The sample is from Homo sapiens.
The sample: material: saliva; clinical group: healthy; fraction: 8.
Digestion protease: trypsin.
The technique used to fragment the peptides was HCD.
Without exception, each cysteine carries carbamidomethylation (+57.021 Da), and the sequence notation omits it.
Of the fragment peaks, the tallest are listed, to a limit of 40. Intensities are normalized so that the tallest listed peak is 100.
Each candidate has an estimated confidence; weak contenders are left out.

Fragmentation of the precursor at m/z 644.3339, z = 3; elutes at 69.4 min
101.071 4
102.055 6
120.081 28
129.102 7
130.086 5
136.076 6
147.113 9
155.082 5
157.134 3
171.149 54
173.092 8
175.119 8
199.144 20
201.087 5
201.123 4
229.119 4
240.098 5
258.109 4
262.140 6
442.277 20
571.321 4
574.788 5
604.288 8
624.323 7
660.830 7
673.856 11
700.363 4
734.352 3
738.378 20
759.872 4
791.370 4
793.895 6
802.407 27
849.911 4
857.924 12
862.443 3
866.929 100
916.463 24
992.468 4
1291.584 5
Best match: VVQ(+0.98)QEVVRYEEEPGLR, 98%
Modified residues: deamidation on Q3
Molecular formula: C84H135N23O29
Mass error: +0.1 ppm
Annotated peaks: immonium Q = 101.071, immonium E = 102.055, immonium Y = 136.076, PG internal = 155.082, a2 = 171.149, y1 = 175.119, b2 = 199.144, VQ(+0.98)-28 internal = 201.123, VQ(+0.98) internal = 229.119, Q(+0.98)Q internal = 258.109, y4 = 442.277, y5 = 571.321, y9^2 = 574.788, y10^2 = 624.323, y11^2 = 673.856, y6 = 700.363, y12^2 = 738.378, b13^2 = 793.895, y13^2 = 802.407, y14-18^2 = 857.924, y14^2 = 866.929, y15^2 = 916.463, y8 = 992.468